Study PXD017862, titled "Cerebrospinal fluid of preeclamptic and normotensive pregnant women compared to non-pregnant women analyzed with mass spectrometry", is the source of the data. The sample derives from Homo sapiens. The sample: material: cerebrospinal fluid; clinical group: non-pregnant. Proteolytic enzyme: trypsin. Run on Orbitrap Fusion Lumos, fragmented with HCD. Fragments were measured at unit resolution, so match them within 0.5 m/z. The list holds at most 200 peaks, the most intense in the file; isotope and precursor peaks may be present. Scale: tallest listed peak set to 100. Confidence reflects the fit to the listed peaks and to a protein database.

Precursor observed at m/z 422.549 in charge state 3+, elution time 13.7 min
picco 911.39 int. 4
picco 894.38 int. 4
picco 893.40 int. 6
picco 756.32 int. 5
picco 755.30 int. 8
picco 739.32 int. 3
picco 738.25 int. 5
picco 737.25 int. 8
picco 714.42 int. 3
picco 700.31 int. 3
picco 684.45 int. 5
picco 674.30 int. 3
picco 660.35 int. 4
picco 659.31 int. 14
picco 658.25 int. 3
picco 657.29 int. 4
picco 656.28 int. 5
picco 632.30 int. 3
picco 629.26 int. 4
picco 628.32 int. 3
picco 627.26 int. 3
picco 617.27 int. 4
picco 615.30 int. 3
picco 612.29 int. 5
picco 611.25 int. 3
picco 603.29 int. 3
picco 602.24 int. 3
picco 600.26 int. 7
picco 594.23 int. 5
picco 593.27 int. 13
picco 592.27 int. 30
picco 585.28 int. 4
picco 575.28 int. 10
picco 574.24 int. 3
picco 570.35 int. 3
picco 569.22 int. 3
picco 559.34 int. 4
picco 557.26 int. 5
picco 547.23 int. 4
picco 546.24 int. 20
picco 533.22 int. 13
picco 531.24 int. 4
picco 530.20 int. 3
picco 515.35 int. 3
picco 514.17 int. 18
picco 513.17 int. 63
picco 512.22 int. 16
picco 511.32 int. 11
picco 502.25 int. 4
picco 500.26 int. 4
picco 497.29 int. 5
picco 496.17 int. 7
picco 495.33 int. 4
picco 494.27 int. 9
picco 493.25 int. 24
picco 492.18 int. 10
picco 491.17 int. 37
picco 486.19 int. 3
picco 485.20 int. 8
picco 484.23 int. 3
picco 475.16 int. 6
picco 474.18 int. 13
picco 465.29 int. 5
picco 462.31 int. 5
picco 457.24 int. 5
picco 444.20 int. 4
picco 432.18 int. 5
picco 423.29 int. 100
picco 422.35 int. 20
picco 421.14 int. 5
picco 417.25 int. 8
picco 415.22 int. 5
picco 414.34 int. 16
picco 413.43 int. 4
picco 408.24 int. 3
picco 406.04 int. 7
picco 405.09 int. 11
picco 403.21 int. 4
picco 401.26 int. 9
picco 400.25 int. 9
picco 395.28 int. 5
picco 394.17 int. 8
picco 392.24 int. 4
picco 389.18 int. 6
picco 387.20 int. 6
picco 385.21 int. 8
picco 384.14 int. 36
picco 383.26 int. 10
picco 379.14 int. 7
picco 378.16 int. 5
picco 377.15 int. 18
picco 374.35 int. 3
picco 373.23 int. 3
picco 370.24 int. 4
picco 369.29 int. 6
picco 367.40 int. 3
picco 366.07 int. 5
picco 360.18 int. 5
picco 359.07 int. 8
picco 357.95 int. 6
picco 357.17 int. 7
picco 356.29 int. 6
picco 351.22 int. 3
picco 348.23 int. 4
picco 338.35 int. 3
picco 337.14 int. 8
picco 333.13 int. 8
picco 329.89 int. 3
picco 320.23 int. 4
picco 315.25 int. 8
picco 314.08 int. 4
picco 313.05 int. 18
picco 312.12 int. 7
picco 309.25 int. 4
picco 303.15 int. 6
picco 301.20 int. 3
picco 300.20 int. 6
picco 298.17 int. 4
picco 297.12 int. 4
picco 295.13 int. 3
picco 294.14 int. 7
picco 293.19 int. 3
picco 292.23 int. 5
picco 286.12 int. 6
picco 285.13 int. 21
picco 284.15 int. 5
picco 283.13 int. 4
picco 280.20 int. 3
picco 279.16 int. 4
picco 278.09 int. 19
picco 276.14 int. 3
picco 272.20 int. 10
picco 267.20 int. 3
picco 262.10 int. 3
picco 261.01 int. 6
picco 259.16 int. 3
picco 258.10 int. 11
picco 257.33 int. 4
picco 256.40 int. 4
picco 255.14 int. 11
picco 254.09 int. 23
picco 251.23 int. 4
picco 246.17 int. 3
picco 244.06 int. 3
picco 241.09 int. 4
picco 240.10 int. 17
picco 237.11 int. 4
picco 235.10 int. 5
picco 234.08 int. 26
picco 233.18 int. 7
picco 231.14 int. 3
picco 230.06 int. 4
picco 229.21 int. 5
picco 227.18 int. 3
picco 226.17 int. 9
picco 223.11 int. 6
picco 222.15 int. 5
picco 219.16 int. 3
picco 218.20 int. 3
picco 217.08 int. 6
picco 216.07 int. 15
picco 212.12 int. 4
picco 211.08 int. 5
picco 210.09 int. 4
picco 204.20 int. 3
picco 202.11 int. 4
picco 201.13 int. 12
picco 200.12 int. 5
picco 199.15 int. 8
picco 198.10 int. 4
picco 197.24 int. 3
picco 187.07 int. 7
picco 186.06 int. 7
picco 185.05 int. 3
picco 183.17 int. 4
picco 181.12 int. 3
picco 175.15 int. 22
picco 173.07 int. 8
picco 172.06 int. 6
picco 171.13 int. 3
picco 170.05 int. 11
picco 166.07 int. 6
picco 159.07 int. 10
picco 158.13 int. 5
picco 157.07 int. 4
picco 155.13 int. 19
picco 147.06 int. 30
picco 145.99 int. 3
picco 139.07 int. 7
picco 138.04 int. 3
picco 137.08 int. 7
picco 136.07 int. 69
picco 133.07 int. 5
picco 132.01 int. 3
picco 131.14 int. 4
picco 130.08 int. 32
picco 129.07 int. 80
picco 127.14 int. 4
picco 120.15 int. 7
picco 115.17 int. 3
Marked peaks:
  175.15 y1 +R
  278.09 y2 +C
  377.15 y3 +V
  491.17 y4 +N
  592.27 y5 +T
  755.30 y6 +Y
  911.39 y8 +GV
  258.10 b2 +EK
  511.32 b5 +PGV
  674.30 b6 +Y
  546.24 b10++
  474.18 y4-NH3
  240.10 b2-H2O
  337.14 b3-H2O
  394.17 b4-H2O
  493.25 b5-H2O
  384.14 a4
  136.07 imm(Y)
  475.16 y4-NH3 13C
  492.18 y4 13C
  494.27 b5-H2O 13C
  593.27 y5 13C
First choice: EKPGVYTNVCR - 0.99
Monoisotopic mass: 1264.6234 Da
Explained intensity: 23%
Bonds covered: 8 of 10
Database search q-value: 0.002
From protein: Kallikrein-6 (KLK6, Q92876)
Taxon: Homo sapiens
Measured neutral mass: 1264.625 Da